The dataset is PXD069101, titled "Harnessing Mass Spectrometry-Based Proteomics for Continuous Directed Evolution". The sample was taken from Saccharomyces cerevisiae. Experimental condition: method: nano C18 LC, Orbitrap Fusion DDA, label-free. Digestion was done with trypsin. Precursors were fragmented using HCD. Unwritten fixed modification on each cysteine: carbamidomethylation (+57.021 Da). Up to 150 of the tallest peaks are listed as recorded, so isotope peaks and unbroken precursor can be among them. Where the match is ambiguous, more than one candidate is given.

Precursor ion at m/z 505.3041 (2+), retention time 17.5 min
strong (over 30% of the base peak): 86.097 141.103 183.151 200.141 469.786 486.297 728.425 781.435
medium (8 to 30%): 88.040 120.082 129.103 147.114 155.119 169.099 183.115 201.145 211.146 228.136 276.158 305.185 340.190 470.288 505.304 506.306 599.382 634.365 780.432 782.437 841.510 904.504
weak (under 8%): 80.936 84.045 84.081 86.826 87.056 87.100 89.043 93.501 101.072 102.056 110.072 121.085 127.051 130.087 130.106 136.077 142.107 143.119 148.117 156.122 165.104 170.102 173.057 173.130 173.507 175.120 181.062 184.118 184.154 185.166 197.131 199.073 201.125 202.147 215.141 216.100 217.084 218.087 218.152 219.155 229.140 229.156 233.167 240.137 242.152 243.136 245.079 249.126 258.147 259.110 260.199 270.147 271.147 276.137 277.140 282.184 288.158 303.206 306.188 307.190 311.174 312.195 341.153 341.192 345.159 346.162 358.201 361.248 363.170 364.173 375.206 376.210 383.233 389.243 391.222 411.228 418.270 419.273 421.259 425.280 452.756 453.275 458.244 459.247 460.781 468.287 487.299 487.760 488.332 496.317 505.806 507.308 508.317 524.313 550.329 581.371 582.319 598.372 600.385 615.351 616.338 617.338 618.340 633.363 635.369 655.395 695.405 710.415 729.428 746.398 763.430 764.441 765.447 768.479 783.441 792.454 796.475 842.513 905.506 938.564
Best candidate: APIEIPLEK, near certain
Molecular formula: C47H80N10O14
Bond coverage: 8 of 8
Order not fixed by the main ion series: none
Fragment assignments: Imm-E-H2O (84.045) | Imm-K-NH3 (84.081) | Imm-L/I (86.097) | Imm-L/I isotope (87.100) | Imm-E (102.056) | y1-H2O (129.103) | y1-NH3 (130.087) | y1-H2O isotope (130.106) | a2 (141.103) | a2 isotope (142.107) | y1 (147.114) | y1 isotope (148.117) | b2 (169.099) | b2 isotope (170.102) | PI-CO internal (183.151) | PI-CO internal isotope (184.154) | PI internal (211.146) | IE-CO internal (215.141) | IE internal (243.136) | y2-H2O (258.147) | y2 (276.158) | b3 (282.184) | PIE internal (340.190) | PIE internal isotope (341.192) | a4 (383.233) | y3 (389.243) | b4 (411.228) | y7++ (421.259) | PIEI internal (453.275) | y8-H2O++ (460.781) | y4-H2O (468.287) | y8++ (469.786) | y8++ isotope (470.288) | y4 (486.297) | y4 isotope (487.299) | a5 (496.317) | p++ (505.304) | p++ isotope (505.806) | b5 (524.313) | PIEIP internal (550.329) | y5-H2O (581.371) | y5 (599.382) | y5 isotope (600.385) | y6-H2O (710.415) | y6 (728.425) | y6 isotope (729.428) | y7 (841.510) | y7 isotope (842.513) | y8 (938.564)